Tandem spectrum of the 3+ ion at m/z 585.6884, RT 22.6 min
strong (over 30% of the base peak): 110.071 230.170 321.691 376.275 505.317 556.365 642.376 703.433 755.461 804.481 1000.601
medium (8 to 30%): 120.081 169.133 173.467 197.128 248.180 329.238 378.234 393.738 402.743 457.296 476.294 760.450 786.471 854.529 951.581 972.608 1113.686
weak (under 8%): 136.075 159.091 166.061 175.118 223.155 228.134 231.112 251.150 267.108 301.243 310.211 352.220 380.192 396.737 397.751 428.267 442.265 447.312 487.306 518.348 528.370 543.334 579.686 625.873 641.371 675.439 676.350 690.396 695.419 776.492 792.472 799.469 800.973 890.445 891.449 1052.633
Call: [TMT6plex]-VQVFTPVLHEK[TMT6plex] (prob. 99%)
Mass error: -3.6 ppm
Explained intensity: 85%
Protein: Xylanolytic transcriptional activator regulatory domain-containing protein (CTHT_0031030, G0S480)
Species: Chaetomium thermophilum
Residues the ladder does not order: none
What each peak is:
y1: 376.275
y2: 505.317
y3: 642.376
y3(2+): 321.691
y4: 755.461
y4(2+): 378.234
y5: 854.529
y6: 951.581
y6(2+): 476.294
y7: 1052.633
b1: 329.238
b2: 457.296
b3: 556.365
b4: 703.433
b5: 804.481
b7: 1000.601
b8: 1113.686
b9(2+): 625.873
b10(2+): 690.396
y2-H2O: 487.306
y9-NH3(2+): 641.371
b5-H2O: 786.471
a1: 301.243
a3: 528.370
a4: 675.439
a7: 972.608
precursor-H2O(3+): 579.686
int. PV-CO: 169.133
int. PV: 197.128
int. LH-CO: 223.155
int. QV: 228.134
int. LH: 251.150
int. HE: 267.108
int. PVL: 310.211
int. LHE: 380.192
imm(H): 110.071
imm(F): 120.081
tag ion: 230.170

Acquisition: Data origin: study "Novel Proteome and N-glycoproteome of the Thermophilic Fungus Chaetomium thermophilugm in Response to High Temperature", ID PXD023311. The sample material stems from Thermochaetoides thermophila. Digestion protease: trypsin. These are HCD spectra acquired on Q Exactive Plus.